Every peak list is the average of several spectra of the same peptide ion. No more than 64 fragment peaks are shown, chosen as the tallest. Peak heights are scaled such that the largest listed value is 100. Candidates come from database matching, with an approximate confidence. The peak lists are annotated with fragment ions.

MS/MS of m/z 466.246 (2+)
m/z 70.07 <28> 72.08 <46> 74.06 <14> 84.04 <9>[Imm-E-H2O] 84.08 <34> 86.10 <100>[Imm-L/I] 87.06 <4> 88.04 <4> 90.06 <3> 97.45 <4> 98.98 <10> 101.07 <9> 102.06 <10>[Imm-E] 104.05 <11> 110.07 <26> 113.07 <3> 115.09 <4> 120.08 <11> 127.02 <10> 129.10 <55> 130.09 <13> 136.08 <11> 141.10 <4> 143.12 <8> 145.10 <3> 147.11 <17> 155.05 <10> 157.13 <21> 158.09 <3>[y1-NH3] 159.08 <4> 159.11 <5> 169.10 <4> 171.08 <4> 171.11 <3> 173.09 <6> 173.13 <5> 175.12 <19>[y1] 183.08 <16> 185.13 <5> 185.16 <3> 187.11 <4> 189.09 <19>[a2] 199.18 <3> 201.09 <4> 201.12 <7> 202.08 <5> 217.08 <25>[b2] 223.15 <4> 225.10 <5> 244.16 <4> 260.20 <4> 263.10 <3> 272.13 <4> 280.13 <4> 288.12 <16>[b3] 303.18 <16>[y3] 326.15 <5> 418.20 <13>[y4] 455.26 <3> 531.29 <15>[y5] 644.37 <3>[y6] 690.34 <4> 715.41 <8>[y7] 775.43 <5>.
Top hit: SEALLN(+0.98)AGR
Match confidence: 99%
Modified residues: deamidation on N6
Formula: C38H66N12O15
Share of listed intensity explained: 35%
Protein match: Arabinose 5-phosphate isomerase GutQ (gutQ, P17115)
Species: Escherichia coli

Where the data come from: Sample from Escherichia coli. The data were collected using HCD fragmentation.